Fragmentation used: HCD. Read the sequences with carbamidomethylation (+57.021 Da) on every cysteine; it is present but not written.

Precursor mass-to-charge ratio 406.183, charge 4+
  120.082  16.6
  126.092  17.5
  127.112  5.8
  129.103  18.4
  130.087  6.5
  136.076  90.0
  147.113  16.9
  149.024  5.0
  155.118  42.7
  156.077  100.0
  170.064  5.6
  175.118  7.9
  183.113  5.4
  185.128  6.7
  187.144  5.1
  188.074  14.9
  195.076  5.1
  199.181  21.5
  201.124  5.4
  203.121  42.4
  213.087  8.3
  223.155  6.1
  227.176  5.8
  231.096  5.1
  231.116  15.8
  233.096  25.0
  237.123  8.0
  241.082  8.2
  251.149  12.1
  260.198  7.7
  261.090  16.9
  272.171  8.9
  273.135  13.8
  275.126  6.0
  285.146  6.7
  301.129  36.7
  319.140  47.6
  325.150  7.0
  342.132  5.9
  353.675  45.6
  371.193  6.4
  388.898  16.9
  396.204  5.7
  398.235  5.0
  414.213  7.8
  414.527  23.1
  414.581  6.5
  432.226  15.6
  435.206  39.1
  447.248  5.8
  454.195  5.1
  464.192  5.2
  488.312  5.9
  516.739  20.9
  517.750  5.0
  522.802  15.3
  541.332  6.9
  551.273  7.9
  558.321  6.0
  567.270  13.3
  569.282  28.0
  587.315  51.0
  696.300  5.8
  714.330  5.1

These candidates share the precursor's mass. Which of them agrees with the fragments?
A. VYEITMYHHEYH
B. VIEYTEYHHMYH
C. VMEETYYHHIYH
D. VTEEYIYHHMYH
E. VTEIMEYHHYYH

C = VMEETYYHHIYH. How many b and y ions match? 3 for A, 3 for B, 10 for C, 4 for D and 4 for E.

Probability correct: 99%
What each peak is: [(136.076, "Y immonium"), (156.077, "y1"), (203.121, "a2"), (213.087, "int. ET-H2O"), (223.155, "int. HI-CO"), (231.096, "int. ET"), (231.116, "b2"), (233.096, "int. ME-CO"), (251.149, "int. HI"), (261.090, "int. ME"), (275.126, "int. HH"), (285.146, "y4^2"), (301.129, "y2-H2O"), (319.140, "y2"), (353.675, "y5^2"), (414.213, "y3-H2O"), (432.226, "y3"), (435.206, "y6^2"), (464.192, "int. YYH"), (516.739, "y7^2"), (551.273, "y4-H2O"), (569.282, "y4"), (696.300, "y10^2")]